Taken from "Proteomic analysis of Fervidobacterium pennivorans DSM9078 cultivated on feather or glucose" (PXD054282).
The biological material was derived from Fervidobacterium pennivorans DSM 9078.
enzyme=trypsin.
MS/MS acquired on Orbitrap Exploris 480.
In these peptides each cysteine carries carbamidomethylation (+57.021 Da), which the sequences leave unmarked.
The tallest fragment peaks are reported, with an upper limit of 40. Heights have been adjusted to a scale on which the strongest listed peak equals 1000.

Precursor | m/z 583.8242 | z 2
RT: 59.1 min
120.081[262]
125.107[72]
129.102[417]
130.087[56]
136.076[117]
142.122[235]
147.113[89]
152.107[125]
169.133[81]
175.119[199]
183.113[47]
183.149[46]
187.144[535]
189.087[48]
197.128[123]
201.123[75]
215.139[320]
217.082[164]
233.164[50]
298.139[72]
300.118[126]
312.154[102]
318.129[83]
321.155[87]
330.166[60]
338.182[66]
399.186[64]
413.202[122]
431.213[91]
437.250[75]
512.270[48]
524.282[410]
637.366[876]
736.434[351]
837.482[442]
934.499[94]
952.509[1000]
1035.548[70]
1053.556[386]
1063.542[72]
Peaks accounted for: 136.076 imm. Y; 175.119 y1+; 183.113 internal TV-H2O; 187.144 a2+; 189.087 internal TD-CO; 197.128 b2-H2O+; 201.123 internal TV; 215.139 b2+; 217.082 internal TD; 300.118 internal TDT-H2O; 312.154 b3-H2O+; 318.129 internal TDT; 321.155 y2-NH3+; 330.166 b3+; 338.182 y2+; 413.202 b4-H2O+; 431.213 b4+; 437.250 y3+; 512.270 b5-H2O+; 524.282 y4+; 637.366 y5+; 736.434 y6+; 837.482 y7+; 934.499 y8-H2O+; 952.509 y8+; 1035.548 y9-H2O+; 1053.556 y9+
Proposed sequence: LTDTVLSVYR 99%
Monoisotopic mass: 1165.6343 Da; Error: -0.4 ppm; Explained intensity: 79%; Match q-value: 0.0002